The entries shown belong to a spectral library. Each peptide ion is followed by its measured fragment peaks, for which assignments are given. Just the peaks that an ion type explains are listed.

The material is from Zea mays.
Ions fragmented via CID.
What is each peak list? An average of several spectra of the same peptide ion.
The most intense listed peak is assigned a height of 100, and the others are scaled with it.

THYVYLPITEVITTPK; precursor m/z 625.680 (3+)
389.19/6 [b6++]; 402.17/9 [b3]; 437.72/10 [b7++]; 446.25/17 [y4]; 501.24/18 [b4]; 549.81/36 [y10++]; 559.33/20 [y5]; 600.29/7 [b10-H2O++]; 619.66/6 [parent-H2O+++]; 636.31/6 [a5]
658.41/29 [y6]; 664.30/53 [b5]; 749.39/10 [a6]; 759.37/12 [b6-H2O]; 769.44/3 [y7-H2O]; 777.38/100 [b6]; 787.45/26 [y7]; 888.49/60 [y8]; 987.50/16 [b8]; 1001.58/7 [y9]
1098.63/12 [y10]
How sure: very high, 99%